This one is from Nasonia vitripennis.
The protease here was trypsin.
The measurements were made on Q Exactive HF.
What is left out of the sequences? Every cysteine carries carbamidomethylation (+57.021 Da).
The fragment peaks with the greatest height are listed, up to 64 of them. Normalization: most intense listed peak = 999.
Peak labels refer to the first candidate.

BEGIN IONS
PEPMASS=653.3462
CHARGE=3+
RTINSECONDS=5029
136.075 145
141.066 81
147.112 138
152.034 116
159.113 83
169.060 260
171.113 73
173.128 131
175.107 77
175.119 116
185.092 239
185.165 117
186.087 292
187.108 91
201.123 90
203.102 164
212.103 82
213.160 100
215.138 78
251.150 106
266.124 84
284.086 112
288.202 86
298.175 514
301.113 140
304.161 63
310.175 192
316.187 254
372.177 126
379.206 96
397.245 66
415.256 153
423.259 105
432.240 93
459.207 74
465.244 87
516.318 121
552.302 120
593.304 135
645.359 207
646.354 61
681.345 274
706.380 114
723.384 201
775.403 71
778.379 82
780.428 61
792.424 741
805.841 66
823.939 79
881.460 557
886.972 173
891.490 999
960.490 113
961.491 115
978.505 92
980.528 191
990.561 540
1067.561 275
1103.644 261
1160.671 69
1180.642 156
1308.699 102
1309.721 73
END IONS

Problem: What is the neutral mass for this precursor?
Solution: That works out to 1957.017 Da: (m/z − 1.00728) × 3.

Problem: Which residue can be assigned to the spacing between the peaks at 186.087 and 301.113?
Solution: The separation is 115.026, consistent with aspartate (D) at residue mass 115.027.

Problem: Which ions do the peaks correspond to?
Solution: imm(Y) = 136.075; y1 = 147.112; b2-NH3 = 169.060; b2 = 186.087; b3-NH3 = 284.086; b3 = 301.113; y2 = 310.175; int LEE = 372.177; int IHQ = 379.206; y3 = 423.259; int SLEE = 459.207; int DVIH = 465.244; y4 = 552.302; y5 = 681.345; y12 2+ = 723.384; b7 = 778.379; y7 = 881.460; y15 2+ = 886.972; b9-H2O = 960.490; b9-H2O isotope = 961.491; b9 = 978.505; y8 = 980.528; y9 = 1067.561; y10 = 1180.642; y11 = 1308.699

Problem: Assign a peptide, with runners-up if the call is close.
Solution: GQDVIHQLSVSLEELYK [confident]
Probable co-eluting peptide: TTLVVFEVLER (2+, m/z 653.37): y1 = 175.119; b2 = 203.102; y2 = 304.161; b3 = 316.187; b4 = 415.256; y5 = 645.359; y6 = 792.424; y7 = 891.490; y8 = 990.561; y9 = 1103.644